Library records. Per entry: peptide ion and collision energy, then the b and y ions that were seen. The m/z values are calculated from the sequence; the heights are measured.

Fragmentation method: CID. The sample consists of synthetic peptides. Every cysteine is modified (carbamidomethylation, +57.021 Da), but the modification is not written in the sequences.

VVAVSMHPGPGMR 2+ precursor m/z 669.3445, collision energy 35
199.144	2	b2
270.181	7	b3
306.159	1	y2
362.694	1	b7(2+)
363.181	1	y3
369.250	2	b4
376.187	3	y7(2+)
411.221	1	b8(2+)
441.707	1	y8(2+)
456.282	2	b5
460.234	5	y4
485.223	5	y9(2+)
488.258	4	b10(2+)
517.255	5	y5
534.758	13	y10(2+)
570.276	37	y11(2+)
582.289	1	b12(2+)
587.322	5	b6
614.308	100	y6
619.810	9	y12(2+)
724.381	36	b7
751.367	27	y7
821.434	2	b8
878.455	4	b9
882.407	11	y8
969.439	31	y9
975.508	1	b10
1032.530	1	b11
1068.508	3	y10
1139.545	7	y11
1163.570	4	b12
1238.613	1	y12

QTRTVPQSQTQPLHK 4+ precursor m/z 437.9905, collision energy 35
133.090	1	y3(3+)
142.589	1	y2(2+)
147.113	2	y1
165.441	1	y4(3+)
193.611	1	b3(2+)
199.132	1	y3(2+)
208.127	1	y5(3+)
230.114	2	b2
244.135	1	b4(2+)
247.658	6	y4(2+)
284.496	9	y7(3+)
293.669	16	b5(2+)
311.687	1	y5(2+)
313.507	1	y8(3+)
342.195	3	b6(2+)
356.193	1	y9(3+)
362.211	4	y6(2+)
386.215	2	b3
388.544	100	y10(3+)
397.256	8	y3
406.225	5	b7(2+)
421.567	1	y11(3+)
426.240	7	y7(2+)
449.741	5	b8(2+)
455.249	1	y12(3+)
469.756	22	y8(2+)
487.262	3	b4
494.309	57	y4
507.283	4	y13(3+)
513.770	5	b9(2+)
533.786	7	y9(2+)
534.950	8	b14(3+)
564.294	12	b10(2+)
582.312	90	y10(2+)
586.331	17	b5
622.367	3	y5
628.323	1	b11(2+)
631.846	1	y11(2+)
676.849	1	b12(2+)
682.370	1	y12(2+)
683.383	1	b6
723.415	4	y6
760.421	1	y13(2+)
811.442	1	b7
851.473	1	y7
898.474	1	b8
938.505	1	y8
1026.533	1	b9

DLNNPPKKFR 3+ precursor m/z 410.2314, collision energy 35
175.119	17	y1
225.645	4	y3(2+)
229.118	100	b2
289.692	6	y4(2+)
322.187	19	y2
343.161	16	b3
390.206	25	b7(2+)
450.282	14	y3
457.204	29	b4
527.788	10	b9(2+)
554.257	8	b5
557.330	25	y9(2+)
578.377	6	y4
651.310	1	b6
675.430	4	y5
772.483	10	y6
779.405	1	b7
907.500	1	b8

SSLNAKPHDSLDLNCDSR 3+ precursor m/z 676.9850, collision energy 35
189.093	1	y3(2+)
262.151	31	y2
269.108	2	y4(2+)
288.155	9	b3
301.169	3	b6(2+)
326.129	3	y5(2+)
377.178	3	y3
382.671	3	y6(2+)
402.198	7	b4
418.225	5	b8(2+)
440.185	5	y7(2+)
473.235	11	b5
475.738	17	b9(2+)
519.254	25	b10(2+)
537.209	23	y4
540.243	7	y9(2+)
575.796	36	b11(2+)
597.756	10	y10(2+)
601.330	15	b6
633.310	74	b12(2+)
651.252	49	y5
666.286	15	y11(2+)
689.852	12	b13(2+)
698.383	4	b7
714.812	30	y12(2+)
764.336	42	y6
778.860	16	y13(2+)
814.378	36	y14(2+)
826.888	6	b15(2+)
835.442	13	b8
871.400	77	y15(2+)
879.362	64	y7
884.402	100	b16(2+)
927.918	37	b17(2+)
927.942	37	y16(2+)
950.469	6	b9
971.458	2	y17(2+)
992.447	18	y8
1037.501	4	b10
1079.479	23	y9
1150.585	4	b11
1194.505	9	y10
1265.612	4	b12
1331.564	1	y11
1378.696	1	b13
1428.617	5	y12

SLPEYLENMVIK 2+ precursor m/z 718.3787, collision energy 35
260.197	1	y2
298.176	1	b3
359.265	1	y3
427.219	1	b4
490.306	1	y4
505.273	1	y8(2+)
590.282	1	b5
604.349	2	y5
618.321	100	y10(2+)
674.863	1	y11(2+)
703.366	2	b6
733.391	3	y6
832.409	1	b7
846.475	2	y7
946.452	1	b8
1009.539	2	y8
1077.492	1	b9
1138.581	1	y9
1176.561	1	b10
1235.634	4	y10
1289.645	2	b11